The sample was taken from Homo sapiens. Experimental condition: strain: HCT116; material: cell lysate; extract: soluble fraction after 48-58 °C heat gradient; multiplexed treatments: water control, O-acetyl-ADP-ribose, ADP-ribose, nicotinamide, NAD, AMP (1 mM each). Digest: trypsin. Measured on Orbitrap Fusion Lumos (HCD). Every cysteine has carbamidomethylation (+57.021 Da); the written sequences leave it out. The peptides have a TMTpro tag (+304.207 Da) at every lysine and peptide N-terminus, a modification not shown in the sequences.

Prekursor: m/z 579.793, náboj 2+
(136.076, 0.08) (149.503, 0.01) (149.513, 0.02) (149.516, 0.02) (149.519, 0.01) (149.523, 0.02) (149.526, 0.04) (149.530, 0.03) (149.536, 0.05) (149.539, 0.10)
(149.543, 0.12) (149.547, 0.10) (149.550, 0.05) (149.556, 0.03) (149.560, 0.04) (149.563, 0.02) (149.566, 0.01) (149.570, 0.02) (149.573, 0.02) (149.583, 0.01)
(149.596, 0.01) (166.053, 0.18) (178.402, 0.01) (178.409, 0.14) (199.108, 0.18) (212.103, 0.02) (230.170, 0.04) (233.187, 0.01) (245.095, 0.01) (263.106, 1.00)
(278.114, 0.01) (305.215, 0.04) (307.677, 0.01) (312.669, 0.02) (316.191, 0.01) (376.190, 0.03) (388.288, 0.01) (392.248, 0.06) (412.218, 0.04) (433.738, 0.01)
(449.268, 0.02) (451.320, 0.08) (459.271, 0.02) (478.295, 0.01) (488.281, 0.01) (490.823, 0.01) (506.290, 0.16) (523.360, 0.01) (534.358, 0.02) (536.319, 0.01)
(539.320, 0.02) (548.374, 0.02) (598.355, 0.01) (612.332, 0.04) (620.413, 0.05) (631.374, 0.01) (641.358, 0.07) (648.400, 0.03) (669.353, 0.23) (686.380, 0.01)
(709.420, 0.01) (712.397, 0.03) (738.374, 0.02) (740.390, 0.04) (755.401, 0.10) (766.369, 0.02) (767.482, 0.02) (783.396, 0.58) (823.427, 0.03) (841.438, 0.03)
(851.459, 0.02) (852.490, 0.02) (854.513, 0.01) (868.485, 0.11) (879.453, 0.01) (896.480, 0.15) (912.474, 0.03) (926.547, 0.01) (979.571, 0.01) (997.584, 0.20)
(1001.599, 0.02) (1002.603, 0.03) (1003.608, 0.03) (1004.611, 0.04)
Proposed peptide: SNYNLPM[Oxidation]
Confidence: confident
Mods: oxidation on M7
Molecular formula: C44[13C]7H80N10[15N]2O16S
Bond coverage: 6 of 6
Protein: Large ribosomal subunit protein uL4 (RPL4, P36578)
Residues: 275-281
Protein's organism: Homo sapiens
Termini: one end was not made by the enzyme
Order taken from the database: none
Annotation: 166.053 y1, 263.106 y2, 376.190 y3, 392.248 b1, 506.290 b2, 669.353 b3, 783.396 b4, 896.480 b5, 199.108 y2-CH4SO, 245.095 y2-H2O, 488.281 b2-H2O, 766.369 b4-NH3, 879.453 b5-NH3, 478.295 a2, 641.358 a3, 755.401 a4, 868.485 a5, 278.114 int NY, 136.076 Imm-Y, 305.215 cleaved tag